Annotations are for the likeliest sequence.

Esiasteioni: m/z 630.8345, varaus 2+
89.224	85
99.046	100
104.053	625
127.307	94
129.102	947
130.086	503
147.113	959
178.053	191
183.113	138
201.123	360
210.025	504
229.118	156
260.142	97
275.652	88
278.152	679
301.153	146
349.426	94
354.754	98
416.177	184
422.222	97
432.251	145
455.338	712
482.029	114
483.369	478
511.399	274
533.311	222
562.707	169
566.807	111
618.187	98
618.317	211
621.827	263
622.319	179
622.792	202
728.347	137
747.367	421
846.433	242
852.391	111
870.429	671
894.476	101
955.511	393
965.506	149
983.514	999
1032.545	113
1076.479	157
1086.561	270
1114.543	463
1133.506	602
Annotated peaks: y1 (147.113) | y2 (278.152) | y5 (533.311) | y9 (1032.545) | b2 (229.118) | b6 (728.347) | b8 (870.429) | b9 (983.514) | b10 (1114.543) | y1-H2O (129.102) | y1-NH3 (130.086) | y2-H2O (260.142) | b9-H2O (965.506) | a2 (201.123) | a10 (1086.561) | prec-H2O(2+) (621.827) | prec-NH3(2+) (622.319) | imm. M (104.053)
Candidate sequences:
  EVVERDAALMK (very strong)
Modified residues: none; Order not shown by the fragments: E1-V2, V3-D6
Likely co-fragmented peptide: KGDDVEADLSGR [z=2] - b4 (416.177) | y6 (618.317) | y8 (846.433) | y10 (1076.479) | y11 (1133.506)

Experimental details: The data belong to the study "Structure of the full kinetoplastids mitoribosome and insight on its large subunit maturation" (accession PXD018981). Species in the dataset: Leishmania tarentolae and Trypanosoma cruzi cruzi. Cryo-EM study of mitoribosomes purified from the kinetoplastid parasites Leishmania tarentolae and Trypanosoma cruzi. Proteomics of the purified mitoribosome samples identifies their protein composition. The two species are analysed separately, without a treatment comparison. Protease used: trypsin. The peptides were measured on Q Exactive.